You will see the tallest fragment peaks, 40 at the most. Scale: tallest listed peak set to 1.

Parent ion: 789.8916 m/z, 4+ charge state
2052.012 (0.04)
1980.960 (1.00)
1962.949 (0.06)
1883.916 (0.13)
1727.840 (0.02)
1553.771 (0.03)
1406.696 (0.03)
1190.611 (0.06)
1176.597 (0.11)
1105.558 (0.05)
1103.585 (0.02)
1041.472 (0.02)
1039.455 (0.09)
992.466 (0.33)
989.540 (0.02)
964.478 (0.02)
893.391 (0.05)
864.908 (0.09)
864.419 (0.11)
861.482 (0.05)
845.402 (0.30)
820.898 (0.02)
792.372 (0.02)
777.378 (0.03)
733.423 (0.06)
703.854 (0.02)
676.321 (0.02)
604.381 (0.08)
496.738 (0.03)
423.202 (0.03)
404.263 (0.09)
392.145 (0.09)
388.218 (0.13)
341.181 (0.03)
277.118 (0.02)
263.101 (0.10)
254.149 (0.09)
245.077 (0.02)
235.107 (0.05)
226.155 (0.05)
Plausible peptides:
1. [Carbamidomethyl]-KLSENTDFLAPGVSSFTDSNQQESITKR, 60%
2. K[Carbamidomethyl]LSENTDFLAPGVSSFTDSNQQESITKR, 5%
Observed mass: 3155.537 Da
Interpreted peaks, assuming the first:
2052.012 (0.04) y19
1980.960 (1.00) y18
1962.949 (0.06) y18-H2O
1883.916 (0.13) y17
1727.840 (0.02) y15
1553.771 (0.03) y13
1406.696 (0.03) y12
1190.611 (0.06) y10
1176.597 (0.11) b10
1105.558 (0.05) b9
1103.585 (0.02) y9
1041.472 (0.02) unassigned
1039.455 (0.09) unassigned
992.466 (0.33) b8
989.540 (0.02) y8
964.478 (0.02) a8
893.391 (0.05) unassigned
864.908 (0.09) unassigned
864.419 (0.11) y15^2
861.482 (0.05) y7
845.402 (0.30) b7
820.898 (0.02) y14^2
792.372 (0.02) unassigned
777.378 (0.03) y13^2
733.423 (0.06) y6
703.854 (0.02) y12^2
676.321 (0.02) unassigned
604.381 (0.08) y5
496.738 (0.03) b8^2
423.202 (0.03) b7^2
404.263 (0.09) y3
392.145 (0.09) unassigned
388.218 (0.13) unassigned
341.181 (0.03) PGVS internal
277.118 (0.02) unassigned
263.101 (0.10) unassigned
254.149 (0.09) PGV internal
245.077 (0.02) unassigned
235.107 (0.05) SF internal
226.155 (0.05) unassigned

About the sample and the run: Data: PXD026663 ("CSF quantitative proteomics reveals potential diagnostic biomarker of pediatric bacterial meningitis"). Taxon: Homo sapiens. Label-free proteomics of cerebrospinal fluid from children with bacterial meningitis, viral meningitis and non-infected hospital controls. The aim is to find proteins that distinguish bacterial meningitis from the other groups as diagnostic biomarkers. Recorded for this sample: material: cerebrospinal fluid. Digestion: trypsin. Measured on Q Exactive. Fragment peaks have been charge-reduced to 1+ wherever their charge could be determined.